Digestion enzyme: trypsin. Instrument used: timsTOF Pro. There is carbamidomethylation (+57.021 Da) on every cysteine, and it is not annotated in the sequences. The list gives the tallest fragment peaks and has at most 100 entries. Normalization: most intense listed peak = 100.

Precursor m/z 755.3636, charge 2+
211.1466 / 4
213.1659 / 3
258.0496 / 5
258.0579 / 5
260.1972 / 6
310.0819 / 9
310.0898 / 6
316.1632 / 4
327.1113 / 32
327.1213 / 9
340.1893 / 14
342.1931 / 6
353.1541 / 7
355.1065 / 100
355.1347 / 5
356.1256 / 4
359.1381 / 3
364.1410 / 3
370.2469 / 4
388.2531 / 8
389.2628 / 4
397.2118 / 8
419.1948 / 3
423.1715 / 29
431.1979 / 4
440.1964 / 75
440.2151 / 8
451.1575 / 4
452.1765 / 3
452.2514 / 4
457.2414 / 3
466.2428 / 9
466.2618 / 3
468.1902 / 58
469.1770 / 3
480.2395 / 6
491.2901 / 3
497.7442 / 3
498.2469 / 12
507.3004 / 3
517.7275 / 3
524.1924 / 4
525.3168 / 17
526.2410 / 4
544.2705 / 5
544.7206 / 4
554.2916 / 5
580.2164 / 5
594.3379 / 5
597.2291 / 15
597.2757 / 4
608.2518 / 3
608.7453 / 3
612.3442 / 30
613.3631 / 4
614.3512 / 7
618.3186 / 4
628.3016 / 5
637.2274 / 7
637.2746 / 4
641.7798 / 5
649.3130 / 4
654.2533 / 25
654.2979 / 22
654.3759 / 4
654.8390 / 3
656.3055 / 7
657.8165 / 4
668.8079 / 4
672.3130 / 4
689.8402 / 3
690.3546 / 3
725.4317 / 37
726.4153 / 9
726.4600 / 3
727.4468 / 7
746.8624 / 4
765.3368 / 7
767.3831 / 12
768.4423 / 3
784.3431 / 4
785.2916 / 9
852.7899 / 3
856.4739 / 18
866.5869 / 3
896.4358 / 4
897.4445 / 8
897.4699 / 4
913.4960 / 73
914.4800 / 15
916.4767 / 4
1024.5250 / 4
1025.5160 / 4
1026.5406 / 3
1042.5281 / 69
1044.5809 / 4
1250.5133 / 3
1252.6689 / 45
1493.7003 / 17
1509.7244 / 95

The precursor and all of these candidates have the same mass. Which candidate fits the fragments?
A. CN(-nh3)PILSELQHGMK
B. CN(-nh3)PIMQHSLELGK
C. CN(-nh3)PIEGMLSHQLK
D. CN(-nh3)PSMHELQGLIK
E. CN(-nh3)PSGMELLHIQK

Select C (CN(-nh3)PIEGMLSHQLK). Matched fragment ions of the b and y series: 5 for A, 5 for B, 17 for C, 5 for D and 5 for E.

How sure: 90%
Matched peaks: b3 (355.11), parent (1509.72), a4 (440.20), y8 (913.50), y9 (1042.53), b4 (468.19), y11 (1252.67), y6 (725.43), a3 (327.11), y5 (612.34), b6 (654.25), y7 (856.47), y4 (525.32), b5 (597.23), b7 (785.29), internal LSHQ (466.24), y3 (388.25), b6-NH3 (637.23), internal SHQ (353.15), y2 (260.20), y5-H2O (594.34), b2 (258.06), b5-NH3 (580.22), y11-NH3^2 (618.32), y3-H2O (370.25), y9-NH3 (1025.52), b4-NH3 (451.16), parent-NH3^2 (746.86), y9-H2O (1024.53), internal IEGM (431.20), y4-H2O (507.30), y8^2 (457.24), b11 (1250.51)